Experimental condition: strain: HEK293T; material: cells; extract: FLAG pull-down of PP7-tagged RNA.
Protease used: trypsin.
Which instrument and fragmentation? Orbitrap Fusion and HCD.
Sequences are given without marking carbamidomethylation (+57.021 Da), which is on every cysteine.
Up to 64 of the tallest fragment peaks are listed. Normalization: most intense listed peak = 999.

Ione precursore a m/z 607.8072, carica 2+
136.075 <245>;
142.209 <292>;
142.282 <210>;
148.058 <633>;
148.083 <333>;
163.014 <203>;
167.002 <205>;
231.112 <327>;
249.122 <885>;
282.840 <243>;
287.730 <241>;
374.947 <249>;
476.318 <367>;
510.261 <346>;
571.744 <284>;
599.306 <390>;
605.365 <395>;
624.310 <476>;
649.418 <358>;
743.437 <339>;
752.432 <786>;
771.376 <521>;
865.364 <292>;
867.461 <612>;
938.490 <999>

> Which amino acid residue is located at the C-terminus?
K, that is, lysine.

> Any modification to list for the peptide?
Yes, it bears a heavy SILAC label on R8 and a SILAC label on K9.

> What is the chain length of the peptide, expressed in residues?
Its length is 9 residues.

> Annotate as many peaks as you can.
136.08 is Y immonium; 249.12 is a_2; 476.32 is y_3; 605.37 is y_4; 752.43 is y_5; 867.46 is y_6; 938.49 is y_7

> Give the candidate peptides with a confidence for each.
EFADFEYR(+6)K(+4)
Estimated confidence: 99%

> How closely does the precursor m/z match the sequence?
The expected m/z is 607.8079, making the error -1.2 ppm.

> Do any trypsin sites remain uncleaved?
Count: 0.

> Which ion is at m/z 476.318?
You are looking at y_3 at m/z 476.318, which corresponds to the last 3 residues (YRK), charge 1+.

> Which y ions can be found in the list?
y3, y4, y5, y6 and y7.